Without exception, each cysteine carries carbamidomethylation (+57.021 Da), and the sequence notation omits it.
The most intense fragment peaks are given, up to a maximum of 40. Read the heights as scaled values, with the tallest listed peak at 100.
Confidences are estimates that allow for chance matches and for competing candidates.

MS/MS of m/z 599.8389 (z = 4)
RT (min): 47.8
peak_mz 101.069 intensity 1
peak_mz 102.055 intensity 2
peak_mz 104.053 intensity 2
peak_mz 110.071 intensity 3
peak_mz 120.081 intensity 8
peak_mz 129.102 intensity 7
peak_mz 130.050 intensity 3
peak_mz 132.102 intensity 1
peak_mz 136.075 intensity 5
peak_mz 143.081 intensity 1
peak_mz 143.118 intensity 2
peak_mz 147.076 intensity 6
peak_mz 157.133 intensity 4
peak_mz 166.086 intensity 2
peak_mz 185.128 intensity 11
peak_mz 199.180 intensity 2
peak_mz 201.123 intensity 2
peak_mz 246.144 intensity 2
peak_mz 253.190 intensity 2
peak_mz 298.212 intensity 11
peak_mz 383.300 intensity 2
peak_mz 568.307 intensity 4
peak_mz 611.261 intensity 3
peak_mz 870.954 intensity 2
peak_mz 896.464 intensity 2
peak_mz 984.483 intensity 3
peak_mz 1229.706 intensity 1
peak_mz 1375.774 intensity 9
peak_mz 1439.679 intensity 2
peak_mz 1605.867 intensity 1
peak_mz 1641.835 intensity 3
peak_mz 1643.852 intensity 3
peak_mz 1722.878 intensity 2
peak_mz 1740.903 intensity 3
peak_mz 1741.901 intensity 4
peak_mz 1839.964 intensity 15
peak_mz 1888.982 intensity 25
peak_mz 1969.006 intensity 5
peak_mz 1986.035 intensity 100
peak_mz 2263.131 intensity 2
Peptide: LALLPPDATEPHGQLVRDKVVQ (good)
PTMs: none
Mass error: +1.7 ppm
Explained intensity: 70%
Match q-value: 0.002
Protein: Carbonyl reductase [NADPH] 3 (Cbr3, Q8K354)
Species: Mus musculus
Fragment ions:
101.07	Q immonium
102.06	E immonium
110.07	H immonium
130.05	y(1)-NH3
147.08	y(1)
157.13	a(2)
185.13	b(2)
246.14	y(2)
298.21	b(3)
611.26	internal-PPDATE
896.46	y(16)++
1375.77	y(12)
1605.87	y(14)
1888.98	y(17)
1969.01	y(18)-NH3
1986.04	y(18)

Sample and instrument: Species of origin: Mus musculus. Experimental condition: extract: 80% acetonitrile supernatant, HLB solid phase extraction, reduced and alkylated peptides. Undigested sample; no protease applied. The instrument in this experiment was Q Exactive.